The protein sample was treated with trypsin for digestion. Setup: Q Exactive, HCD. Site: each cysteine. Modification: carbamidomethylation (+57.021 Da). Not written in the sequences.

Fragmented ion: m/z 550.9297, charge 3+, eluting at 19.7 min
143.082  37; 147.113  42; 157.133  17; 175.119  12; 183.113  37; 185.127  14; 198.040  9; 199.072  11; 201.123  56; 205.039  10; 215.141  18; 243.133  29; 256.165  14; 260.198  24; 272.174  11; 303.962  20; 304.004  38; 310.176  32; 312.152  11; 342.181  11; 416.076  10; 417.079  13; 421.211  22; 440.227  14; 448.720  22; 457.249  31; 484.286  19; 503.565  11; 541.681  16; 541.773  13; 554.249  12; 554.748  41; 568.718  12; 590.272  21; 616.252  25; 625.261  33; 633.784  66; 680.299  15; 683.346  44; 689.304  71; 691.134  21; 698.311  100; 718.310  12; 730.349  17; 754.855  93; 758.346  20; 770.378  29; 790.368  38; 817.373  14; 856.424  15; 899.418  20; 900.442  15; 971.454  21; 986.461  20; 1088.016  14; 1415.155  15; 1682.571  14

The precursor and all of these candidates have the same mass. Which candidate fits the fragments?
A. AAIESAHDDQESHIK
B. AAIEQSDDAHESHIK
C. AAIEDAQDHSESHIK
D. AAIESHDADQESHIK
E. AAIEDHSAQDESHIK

A, peptide AAIESAHDDQESHIK. Matched b and y ions stand at 13 for A, 9 for B, 9 for C, 11 for D and 10 for E.

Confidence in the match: 99%
Peak annotations: b2 (143.082), y1 (147.113), internal AI-CO (157.133), internal AI (185.127), internal IE-CO (215.141), internal IE (243.133), b3 (256.165), y2 (260.198), y4 (484.286), y9^2 (554.748), y10^2 (590.272), y11^2 (633.784), y12-H2O^2 (689.304), y12^2 (698.311), y13^2 (754.855), y14^2 (790.368), y7 (856.424), y8 (971.454)
Likely also present: ISESPEPGQR, 2+, precursor 550.27. Ions: y1 (175.119), b2 (201.123), y4 (457.249), y6 (683.346), y7 (770.378), y8 (899.418), y9 (986.461)